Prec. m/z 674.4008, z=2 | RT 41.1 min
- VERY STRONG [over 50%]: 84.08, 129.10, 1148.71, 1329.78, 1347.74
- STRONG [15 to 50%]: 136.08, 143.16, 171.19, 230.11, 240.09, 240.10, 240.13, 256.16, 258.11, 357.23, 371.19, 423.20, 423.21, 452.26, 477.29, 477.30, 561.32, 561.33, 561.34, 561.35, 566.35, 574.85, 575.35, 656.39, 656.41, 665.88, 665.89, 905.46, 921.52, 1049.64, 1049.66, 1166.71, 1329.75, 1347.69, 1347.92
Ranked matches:
- QEIVEKVIKVY - likely, 80%
Fragment annotation: b10-H2O at 1148.71, b10-NH3++ at 575.35, parent-NH3++ at 665.88, b2 at 258.11, b10-H2O++ at 574.85, b9-H2O at 1049.64, a2 at 230.11, b10 at 1166.71, immonium Y at 136.08, b2-H2O at 240.10, b8-H2O at 921.52, b3 at 371.19, b4-H2O at 452.26

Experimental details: This sample is of Homo sapiens origin. Conditions of this sample: strain: LCL 721.220; material: B-lymphoblast cell line; genotype: HLA-B*44:02 with tapasin; extract: MHC class I immunoaffinity purified peptides, acid eluted; fraction: 8. Note that the peptides were measured with no protease digestion. Spectra from TripleTOF 5600.